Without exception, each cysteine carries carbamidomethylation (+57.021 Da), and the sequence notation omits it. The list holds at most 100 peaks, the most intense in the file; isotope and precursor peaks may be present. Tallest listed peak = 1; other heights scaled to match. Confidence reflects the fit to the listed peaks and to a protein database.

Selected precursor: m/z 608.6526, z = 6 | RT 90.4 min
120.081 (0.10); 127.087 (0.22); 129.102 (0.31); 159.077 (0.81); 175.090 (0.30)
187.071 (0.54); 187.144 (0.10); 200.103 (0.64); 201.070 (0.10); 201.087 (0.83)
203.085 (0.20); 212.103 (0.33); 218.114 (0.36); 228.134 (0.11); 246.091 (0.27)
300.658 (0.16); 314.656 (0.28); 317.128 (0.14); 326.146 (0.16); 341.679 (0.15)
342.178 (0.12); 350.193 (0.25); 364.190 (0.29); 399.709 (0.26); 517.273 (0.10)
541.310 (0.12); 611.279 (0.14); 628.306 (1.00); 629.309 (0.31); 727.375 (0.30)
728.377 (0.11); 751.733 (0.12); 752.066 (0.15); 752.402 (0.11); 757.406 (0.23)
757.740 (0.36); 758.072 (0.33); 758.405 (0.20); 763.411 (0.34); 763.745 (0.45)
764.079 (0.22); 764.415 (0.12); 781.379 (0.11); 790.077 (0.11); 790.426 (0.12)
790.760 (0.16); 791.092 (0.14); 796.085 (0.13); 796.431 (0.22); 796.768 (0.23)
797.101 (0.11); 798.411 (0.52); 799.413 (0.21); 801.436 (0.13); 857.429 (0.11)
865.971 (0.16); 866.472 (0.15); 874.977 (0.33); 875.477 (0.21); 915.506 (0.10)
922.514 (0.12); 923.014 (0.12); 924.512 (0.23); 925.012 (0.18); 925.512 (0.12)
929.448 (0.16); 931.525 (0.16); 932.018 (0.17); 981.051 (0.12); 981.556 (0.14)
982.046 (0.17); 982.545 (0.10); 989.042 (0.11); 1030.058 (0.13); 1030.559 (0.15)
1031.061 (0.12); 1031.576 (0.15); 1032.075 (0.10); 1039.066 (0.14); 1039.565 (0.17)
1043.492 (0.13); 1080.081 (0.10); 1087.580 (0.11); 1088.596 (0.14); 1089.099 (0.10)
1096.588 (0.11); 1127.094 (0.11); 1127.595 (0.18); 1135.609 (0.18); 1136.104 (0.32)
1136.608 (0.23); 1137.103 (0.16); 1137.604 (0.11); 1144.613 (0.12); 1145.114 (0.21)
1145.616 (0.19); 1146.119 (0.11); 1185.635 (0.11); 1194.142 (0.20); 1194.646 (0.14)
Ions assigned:
y2+ +QA 218.114
b2+ +DA 187.071
b6+ 628.306
b6++ 314.656
b7+ +V 727.375
b7++ 364.190
b8+ +A 798.411
b8++ 399.709
b9+ +M 929.448
b10+ +N 1043.492
y2-H2O+ 200.103
y2-NH3+ 201.087
b6-NH3+ 611.279
b8-NH3+ 781.379
a2+ 159.077
int. AMN 317.128
int. NPN 326.146
int. NQV 342.178
Imm-F 120.081
b6+ iso1 629.309
b7+ iso1 728.377
b8+ iso1 799.413
Call: DAAKNQVAMNPNNTIFDAKRLIGRKFEDATVQA
Match confidence: fairly high
Modifications: none; Formula: C157H256N48O50S; Precursor error: +0.9 ppm; Measured neutral mass: 3645.872 Da; Residues whose order the peaks leave open: D1-A2, A3-Q6, P11-V31, Q32-A33

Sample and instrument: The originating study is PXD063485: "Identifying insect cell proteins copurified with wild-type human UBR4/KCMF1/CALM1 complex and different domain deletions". Sample species: Trichoplusia ni. Conditions of this sample: strain: High Five cells; material: purified recombinant human UBR4/KCMF1/CALM1 complex with copurified insect proteins; extract: HisTrap affinity and size-exclusion purification. Proteins were subjected to digestion with Asp-N. Fragmentation by HCD; spectra measured on Orbitrap Exploris 480.